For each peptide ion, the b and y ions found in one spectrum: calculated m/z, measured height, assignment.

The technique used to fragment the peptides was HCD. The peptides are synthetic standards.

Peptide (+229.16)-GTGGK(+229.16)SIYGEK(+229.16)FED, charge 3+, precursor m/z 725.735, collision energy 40
287.192 50 b1
388.239 50 b2
430.274 39 b5++
445.261 24 b3
473.790 97 b6++
502.282 27 b4
530.332 94 b7++
611.863 44 b8++
640.374 37 b9++
704.895 82 b10++
767.414 67 y4
859.540 14 b5
865.972 28 y11++
894.483 11 y12++
896.456 14 y5
945.006 26 y13++
946.572 20 b6
953.478 100 y6
1059.656 15 b7
1116.541 63 y7
1229.625 15 y8
1316.657 22 y9

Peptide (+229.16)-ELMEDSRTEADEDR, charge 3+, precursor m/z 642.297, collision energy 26
175.119 10 y1
290.146 9 y2
359.213 1 b1
419.188 7 y3
472.297 1 b2
539.742 100 y9++
545.774 3 b7++
597.255 3 y10++
603.337 1 b3
605.253 2 y5
660.819 2 b9++
732.380 3 b4
753.851 17 b11++
783.839 2 y13++
818.372 15 b12++
835.343 3 y7
847.407 43 b5
875.886 19 b13++

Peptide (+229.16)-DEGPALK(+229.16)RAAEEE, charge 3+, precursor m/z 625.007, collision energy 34
148.060 58 y1
277.103 5 y2
345.197 100 b1
474.240 42 b2
531.261 41 b3
585.350 40 b7++
628.314 6 b4
663.401 8 b8++
671.880 16 y10++
699.351 36 b5
700.391 64 y11++
764.912 65 y12++
812.435 8 b6

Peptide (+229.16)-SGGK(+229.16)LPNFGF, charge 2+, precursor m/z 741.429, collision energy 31
166.086 1 y1
223.108 2 y2
317.202 20 b1
370.176 4 y3
374.224 6 b2
431.245 3 b3
451.297 86 b5++
484.219 1 y4
499.824 7 b6++
556.845 87 b7++
581.272 31 y5
630.379 100 b8++
658.890 79 b9++
694.356 5 y6
788.503 14 b4
901.587 22 b5
1051.614 1 y7
1108.635 1 y8
1112.683 2 b7
1165.657 7 y9

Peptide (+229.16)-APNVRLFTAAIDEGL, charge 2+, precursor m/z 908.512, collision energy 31
132.102 2 y1
189.123 4 y2
301.207 39 b1
318.166 1 y3
433.193 2 y4
512.303 2 b3
514.316 3 b7++
546.277 1 y5
564.840 3 b8++
600.359 7 b9++
611.371 2 b4
635.877 21 b10++
692.419 19 b11++
749.933 100 b12++
758.412 1 y14++
767.473 1 b5
814.454 41 b13++
842.965 19 b14++
880.557 1 b6
1027.625 1 b7
1199.710 3 b9
1270.747 4 b10
1383.831 3 b11
1498.858 2 b12
1515.817 13 y14

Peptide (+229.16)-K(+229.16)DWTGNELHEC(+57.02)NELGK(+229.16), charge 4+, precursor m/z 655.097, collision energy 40
294.218 3 b1++
351.731 34 b2++
376.276 50 y1
433.297 52 y2
444.771 3 b3++
495.295 6 b4++
513.949 4 b9+++
523.805 13 b5++
546.381 26 y3
556.963 6 b10+++
580.827 38 b6++
587.428 3 b1
610.307 3 b11+++
645.348 100 b7++
675.424 12 y4
691.335 3 b13+++
701.890 54 b8++
770.420 6 b9++
789.467 11 y5
834.941 3 b10++
949.497 13 y6
1078.540 9 y7
1160.646 3 b6
1289.689 7 b7
1402.773 4 b8

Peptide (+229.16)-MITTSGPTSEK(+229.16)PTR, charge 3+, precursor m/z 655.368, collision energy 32
175.119 41 y1
276.167 2 y2
361.211 59 b1
365.742 100 y4++
373.219 35 y3
430.264 7 y5++
473.780 11 y6++
474.295 38 b2
572.830 30 y8++
575.342 24 b3
601.341 35 y9++
644.857 29 y10++
676.390 23 b4
695.380 26 y11++
730.477 12 y4
745.904 83 y12++
763.422 25 b5
796.442 98 b11++
802.446 95 y13++
820.444 48 b6
844.968 3 b12++
859.520 8 y5
895.492 50 b13++
917.496 3 b7
946.552 11 y6
1018.544 4 b8
1047.600 8 y7
1105.576 4 b9
1144.652 9 y8
1201.674 11 y9
1234.619 21 b10
1288.706 10 y10
1389.754 6 y11
1490.801 6 y12